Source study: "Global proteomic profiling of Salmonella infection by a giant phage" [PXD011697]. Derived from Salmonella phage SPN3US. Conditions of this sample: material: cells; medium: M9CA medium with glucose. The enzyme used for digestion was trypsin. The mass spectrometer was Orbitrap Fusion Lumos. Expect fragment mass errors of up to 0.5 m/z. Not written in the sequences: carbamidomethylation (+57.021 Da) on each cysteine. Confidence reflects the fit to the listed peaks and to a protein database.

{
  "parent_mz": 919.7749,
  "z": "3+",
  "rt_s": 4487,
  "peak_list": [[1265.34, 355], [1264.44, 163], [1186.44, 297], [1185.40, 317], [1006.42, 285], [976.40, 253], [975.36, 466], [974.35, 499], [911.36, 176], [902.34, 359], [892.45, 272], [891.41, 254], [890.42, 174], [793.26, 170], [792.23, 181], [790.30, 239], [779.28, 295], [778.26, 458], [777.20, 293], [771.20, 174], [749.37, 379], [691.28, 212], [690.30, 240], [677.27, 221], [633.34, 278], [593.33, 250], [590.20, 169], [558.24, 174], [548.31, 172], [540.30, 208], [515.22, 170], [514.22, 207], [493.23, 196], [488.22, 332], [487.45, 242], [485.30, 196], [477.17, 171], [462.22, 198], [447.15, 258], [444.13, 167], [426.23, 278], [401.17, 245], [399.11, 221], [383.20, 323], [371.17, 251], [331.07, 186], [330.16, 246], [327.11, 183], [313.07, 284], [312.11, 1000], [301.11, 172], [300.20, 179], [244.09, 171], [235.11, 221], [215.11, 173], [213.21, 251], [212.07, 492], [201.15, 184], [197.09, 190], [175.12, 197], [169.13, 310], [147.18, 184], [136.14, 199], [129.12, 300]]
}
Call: YAEELADVDLAAPVDPNPSAEETAAAK
Estimated probability: 90%
Mods: none; Formula: C119H185N29O46; Bond coverage: 11 of 26; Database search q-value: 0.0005; Protein: Uncharacterized protein (SPN3US_0109, G5DEK2); Location: 113-139; Protein's organism: Salmonella phage; Precursor neutral mass: 2756.303 Da; Residues whose order the peaks leave open: Y1-A2, L5-A6, L10-D15, P16-N17, P18-S19, A20-E21, E22-A26
Annotation: y1-H2O+ 129.12, y1+ 147.18, y2-NH3+ 201.15, b2+ 235.11, y5-NH3+ 444.13, y10++ 488.22, b4+ 493.23, y6+ 590.20, y12++ 593.33, b6+ 677.27, y8+ 790.30, b7+ 792.23, b8+ 891.41, b17++ 892.45, y10+ 974.35, b9+ 1006.42, y12+ 1185.40, y12+ isotope 1186.44